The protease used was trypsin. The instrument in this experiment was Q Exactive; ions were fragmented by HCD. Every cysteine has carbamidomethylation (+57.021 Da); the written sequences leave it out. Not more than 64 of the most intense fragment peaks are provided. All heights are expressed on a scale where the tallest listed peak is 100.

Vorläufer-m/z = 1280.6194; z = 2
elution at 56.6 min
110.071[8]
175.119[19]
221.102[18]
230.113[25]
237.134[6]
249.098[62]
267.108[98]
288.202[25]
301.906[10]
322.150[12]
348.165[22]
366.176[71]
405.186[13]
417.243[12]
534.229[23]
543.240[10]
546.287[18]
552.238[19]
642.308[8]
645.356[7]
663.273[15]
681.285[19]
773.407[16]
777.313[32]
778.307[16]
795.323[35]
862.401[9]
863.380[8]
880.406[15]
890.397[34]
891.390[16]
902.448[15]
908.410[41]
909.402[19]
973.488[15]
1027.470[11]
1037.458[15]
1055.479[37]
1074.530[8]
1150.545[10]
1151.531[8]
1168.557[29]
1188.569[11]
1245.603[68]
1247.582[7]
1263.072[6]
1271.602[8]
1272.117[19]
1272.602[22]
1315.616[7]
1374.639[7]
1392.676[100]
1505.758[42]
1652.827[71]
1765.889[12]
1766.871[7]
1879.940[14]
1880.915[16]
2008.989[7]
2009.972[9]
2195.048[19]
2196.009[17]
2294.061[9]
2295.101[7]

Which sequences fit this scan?
EHVGEENIFIFGNTAEQVEELR
Estimated confidence: almost certain, 99%

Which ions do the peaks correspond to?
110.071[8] immonium H
175.119[19] y1
221.102[18] ?
230.113[25] ?
237.134[6] HV internal
249.098[62] b2-H2O
267.108[98] b2
288.202[25] y2
301.906[10] ?
322.150[12] ?
348.165[22] b3-H2O
366.176[71] b3
405.186[13] b4-H2O
417.243[12] y3
534.229[23] b5-H2O
543.240[10] ?
546.287[18] y4
552.238[19] b5
642.308[8] ?
645.356[7] y5
663.273[15] b6-H2O
681.285[19] b6
773.407[16] y6
777.313[32] b7-H2O
778.307[16] b7-NH3
795.323[35] b7
862.401[9] ?
863.380[8] ?
880.406[15] a8
890.397[34] b8-H2O
891.390[16] b8-NH3
902.448[15] y7
908.410[41] b8
909.402[19] ?
973.488[15] y8
1027.470[11] ?
1037.458[15] b9-H2O
1055.479[37] b9
1074.530[8] y9
1150.545[10] b10-H2O
1151.531[8] b10-NH3
1168.557[29] b10
1188.569[11] y10
1245.603[68] y11
1247.582[7] ?
1263.072[6] ?
1271.602[8] parent-H2O++
1272.117[19] parent-NH3++
1272.602[22] ?
1315.616[7] b11
1374.639[7] y12-H2O
1392.676[100] y12
1505.758[42] y13
1652.827[71] y14
1765.889[12] y15
1766.871[7] ?
1879.940[14] y16
1880.915[16] ?
2008.989[7] y17
2009.972[9] ?
2195.048[19] y19
2196.009[17] ?
2294.061[9] ?
2295.101[7] ?